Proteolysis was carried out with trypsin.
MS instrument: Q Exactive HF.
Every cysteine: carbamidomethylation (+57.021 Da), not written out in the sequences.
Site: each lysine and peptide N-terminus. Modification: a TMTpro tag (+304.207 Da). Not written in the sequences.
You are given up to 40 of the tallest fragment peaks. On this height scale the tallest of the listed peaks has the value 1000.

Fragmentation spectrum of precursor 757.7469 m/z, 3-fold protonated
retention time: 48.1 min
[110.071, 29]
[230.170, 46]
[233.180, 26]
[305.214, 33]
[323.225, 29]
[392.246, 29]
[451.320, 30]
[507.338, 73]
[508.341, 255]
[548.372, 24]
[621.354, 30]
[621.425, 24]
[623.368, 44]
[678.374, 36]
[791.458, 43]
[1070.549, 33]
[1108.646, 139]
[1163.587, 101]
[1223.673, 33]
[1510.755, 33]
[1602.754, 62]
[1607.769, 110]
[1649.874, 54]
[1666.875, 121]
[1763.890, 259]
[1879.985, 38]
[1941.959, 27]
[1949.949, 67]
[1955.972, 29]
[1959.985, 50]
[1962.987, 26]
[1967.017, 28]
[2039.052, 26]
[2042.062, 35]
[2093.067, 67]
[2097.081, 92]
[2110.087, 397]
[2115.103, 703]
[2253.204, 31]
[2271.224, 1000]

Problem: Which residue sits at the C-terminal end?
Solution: The residue is lysine (K).

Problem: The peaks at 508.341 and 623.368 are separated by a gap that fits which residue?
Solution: The separation is 115.027, consistent with aspartate (D) at residue mass 115.027.

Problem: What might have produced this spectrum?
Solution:
1) STQGLQEDVMVRDGK (0.99)

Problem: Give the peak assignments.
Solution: [(305.214, "tag ion"), (392.246, "b1+"), (451.320, "y1+"), (508.341, "y2+"), (621.354, "b3+"), (623.368, "y3+"), (678.374, "b4+"), (791.458, "b5+"), (1108.646, "y7+"), (1163.587, "b8+"), (1223.673, "y8+"), (1763.890, "b13+"), (1879.985, "y14+"), (2271.224, "p+")]

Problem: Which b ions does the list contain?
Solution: b1, b3, b4, b5, b8 and b13.

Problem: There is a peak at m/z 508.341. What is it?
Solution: That peak, m/z 508.341, is y2+: the last 2 residues (GK), charge 1+.

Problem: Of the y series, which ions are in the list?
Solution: y1, y2, y3, y7, y8 and y14.